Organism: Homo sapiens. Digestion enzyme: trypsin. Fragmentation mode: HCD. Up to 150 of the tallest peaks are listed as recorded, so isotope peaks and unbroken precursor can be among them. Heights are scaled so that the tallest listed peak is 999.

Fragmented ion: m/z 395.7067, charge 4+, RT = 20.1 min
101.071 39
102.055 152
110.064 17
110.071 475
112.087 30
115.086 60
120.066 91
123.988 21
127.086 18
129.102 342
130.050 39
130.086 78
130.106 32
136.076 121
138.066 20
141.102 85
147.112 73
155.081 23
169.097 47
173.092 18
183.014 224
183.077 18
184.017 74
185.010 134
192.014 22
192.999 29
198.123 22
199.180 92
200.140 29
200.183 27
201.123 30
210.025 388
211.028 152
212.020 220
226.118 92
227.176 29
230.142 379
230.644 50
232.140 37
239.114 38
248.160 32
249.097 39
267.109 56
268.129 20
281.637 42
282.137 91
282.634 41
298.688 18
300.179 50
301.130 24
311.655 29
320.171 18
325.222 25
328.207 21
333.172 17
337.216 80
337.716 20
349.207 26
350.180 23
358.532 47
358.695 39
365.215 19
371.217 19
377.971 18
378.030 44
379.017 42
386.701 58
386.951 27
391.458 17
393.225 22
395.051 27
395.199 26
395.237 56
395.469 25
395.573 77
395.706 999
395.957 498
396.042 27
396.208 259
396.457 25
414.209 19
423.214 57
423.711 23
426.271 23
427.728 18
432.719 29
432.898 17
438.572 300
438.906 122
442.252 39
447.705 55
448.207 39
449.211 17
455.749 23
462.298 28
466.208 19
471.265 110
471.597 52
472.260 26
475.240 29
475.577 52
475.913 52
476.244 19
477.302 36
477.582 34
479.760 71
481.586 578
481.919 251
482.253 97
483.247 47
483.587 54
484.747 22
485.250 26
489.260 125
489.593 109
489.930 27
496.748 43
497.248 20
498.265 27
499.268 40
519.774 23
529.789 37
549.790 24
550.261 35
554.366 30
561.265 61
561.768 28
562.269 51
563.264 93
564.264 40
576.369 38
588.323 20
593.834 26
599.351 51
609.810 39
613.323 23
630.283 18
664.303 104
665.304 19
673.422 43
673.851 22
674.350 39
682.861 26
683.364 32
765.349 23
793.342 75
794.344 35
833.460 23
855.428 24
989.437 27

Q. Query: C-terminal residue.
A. That is arginine (R).

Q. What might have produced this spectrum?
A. HEAQRLEQEARGR
Probability correct: 0.99

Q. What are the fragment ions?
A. 101.071 -> imm(Q), 102.055 -> imm(E), 110.071 -> imm(H), 112.087 -> imm(R-NH3), 130.086 -> y3 3+, 230.142 -> y4 2+, 230.644 -> y4 2+ M+1, 232.140 -> y2, 239.114 -> a2, 249.097 -> b2-H2O, 267.109 -> b2, 311.655 -> b5 2+, 320.171 -> y8 3+, 350.180 -> y6-NH3 2+, 358.695 -> y6 2+, 371.217 -> y3-NH3, 395.706 -> precursor 4+, 395.957 -> precursor 4+ M+1, 396.208 -> precursor 4+ M+2, 396.457 -> precursor 4+ M+3, 414.209 -> y7-H2O 2+, 423.214 -> y7 2+, 423.711 -> y7 2+ M+1, 432.719 -> b7 2+, 438.572 -> y11 3+, 438.906 -> y11 3+ M+1, 442.252 -> y4-NH3, 466.208 -> b4, 479.760 -> y8 2+, 481.586 -> y12 3+, 481.919 -> y12 3+ M+1, 482.253 -> y12 3+ M+2, 485.250 -> internal EAQR, 496.748 -> b8 2+, 497.248 -> b8 2+ M+1, 561.265 -> b9 2+, 561.768 -> b9 2+ M+1, 588.323 -> y5, 613.323 -> y10-NH3 2+

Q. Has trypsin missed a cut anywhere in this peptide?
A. 2 left uncut: after R5 and R11.

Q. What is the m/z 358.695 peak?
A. m/z 358.695 is y6 2+: the last 6 residues (QEARGR), charge 2+.

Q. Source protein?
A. Major vault protein (MVP, Q14764), residues 675 to 687.